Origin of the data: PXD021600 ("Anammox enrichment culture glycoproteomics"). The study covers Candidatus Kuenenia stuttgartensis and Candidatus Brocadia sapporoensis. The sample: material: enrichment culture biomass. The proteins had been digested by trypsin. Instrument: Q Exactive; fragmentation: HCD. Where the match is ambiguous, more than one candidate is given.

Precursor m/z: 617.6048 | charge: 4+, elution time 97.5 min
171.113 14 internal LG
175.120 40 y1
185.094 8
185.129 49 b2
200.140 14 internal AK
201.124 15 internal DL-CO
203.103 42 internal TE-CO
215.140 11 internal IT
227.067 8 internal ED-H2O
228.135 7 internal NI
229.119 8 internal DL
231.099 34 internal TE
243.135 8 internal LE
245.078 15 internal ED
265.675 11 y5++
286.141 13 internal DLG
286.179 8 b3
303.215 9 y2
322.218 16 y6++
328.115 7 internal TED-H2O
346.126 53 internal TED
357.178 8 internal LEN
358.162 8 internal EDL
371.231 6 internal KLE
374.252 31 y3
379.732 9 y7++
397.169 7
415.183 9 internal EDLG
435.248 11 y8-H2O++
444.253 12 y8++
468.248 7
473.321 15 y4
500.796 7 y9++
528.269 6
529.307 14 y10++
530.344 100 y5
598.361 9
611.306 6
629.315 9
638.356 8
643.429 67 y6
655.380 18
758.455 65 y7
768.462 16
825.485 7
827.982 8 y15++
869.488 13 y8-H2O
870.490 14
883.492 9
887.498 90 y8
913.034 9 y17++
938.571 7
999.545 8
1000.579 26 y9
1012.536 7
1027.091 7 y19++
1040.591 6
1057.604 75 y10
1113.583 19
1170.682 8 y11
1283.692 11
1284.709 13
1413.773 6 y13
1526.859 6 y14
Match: AITEDLGLKLENIGIEDLGVAKR
Probability correct: 0.99
Other possibilities: none close
Modifications: none
Formula: C108H187N29O36
Calculated mass: 2466.3694 Da
Cleavages seen: 18 of 22
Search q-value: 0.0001
Measured neutral mass: 2466.390 Da